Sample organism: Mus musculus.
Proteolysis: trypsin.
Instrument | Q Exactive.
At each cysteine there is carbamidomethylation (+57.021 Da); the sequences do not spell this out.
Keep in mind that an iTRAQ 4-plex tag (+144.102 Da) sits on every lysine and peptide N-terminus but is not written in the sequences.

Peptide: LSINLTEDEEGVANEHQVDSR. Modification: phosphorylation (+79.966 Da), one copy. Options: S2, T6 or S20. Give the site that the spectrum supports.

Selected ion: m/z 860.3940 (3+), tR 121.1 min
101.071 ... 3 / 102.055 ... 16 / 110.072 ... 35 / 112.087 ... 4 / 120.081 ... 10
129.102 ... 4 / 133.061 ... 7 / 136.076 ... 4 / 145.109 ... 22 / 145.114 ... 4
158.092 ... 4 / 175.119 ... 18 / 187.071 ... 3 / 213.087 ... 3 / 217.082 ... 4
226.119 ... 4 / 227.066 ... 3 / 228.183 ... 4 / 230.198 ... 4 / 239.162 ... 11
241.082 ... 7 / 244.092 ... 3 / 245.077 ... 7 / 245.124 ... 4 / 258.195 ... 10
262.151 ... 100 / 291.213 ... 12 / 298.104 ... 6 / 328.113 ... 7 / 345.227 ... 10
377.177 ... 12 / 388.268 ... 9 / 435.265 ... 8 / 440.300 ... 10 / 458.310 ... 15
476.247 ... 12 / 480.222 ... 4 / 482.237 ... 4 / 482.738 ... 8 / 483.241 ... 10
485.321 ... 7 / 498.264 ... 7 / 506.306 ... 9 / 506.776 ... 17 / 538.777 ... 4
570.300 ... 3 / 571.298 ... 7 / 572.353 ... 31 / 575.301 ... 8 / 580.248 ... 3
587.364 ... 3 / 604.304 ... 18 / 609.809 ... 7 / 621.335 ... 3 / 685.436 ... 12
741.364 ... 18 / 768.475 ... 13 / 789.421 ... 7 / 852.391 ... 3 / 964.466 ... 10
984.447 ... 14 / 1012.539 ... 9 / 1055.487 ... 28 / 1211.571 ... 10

Checked against b3 at 458.310, b4 at 572.353 and b5 at 685.436: T6 fits, no fit for S2. Fits T6, not S20: y2 at 262.151, y6 at 741.364 and y9 at 1055.487. T6 bears the modification, and the peptide is LSINLT(+79.97)EDEEGVANEHQVDSR.

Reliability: very strong, 99%
Annotation: 101.071 is Imm-Q; 102.055 is Imm-E; 110.072 is Imm-H; 112.087 is Imm-R-17; 145.109 is tag ion; 158.092 is y1-17; 175.119 is y1; 187.071 is internal EG; 217.082 is internal ED-28; 227.066 is internal ED-18; 230.198 is a1; 244.092 is internal NE; 245.077 is internal ED; 245.124 is y2-17; 258.195 is b1; 262.151 is y2; 345.227 is b2; 377.177 is y3; 440.300 is b3-18; 458.310 is b3; 476.247 is y4; 480.222 is internal HQVD; 572.353 is b4; 604.304 is y5; 685.436 is b5; 741.364 is y6; 768.475 is b6-98; 852.391 is y7-18; 984.447 is y8; 1012.539 is b8-98; 1055.487 is y9; 1211.571 is y11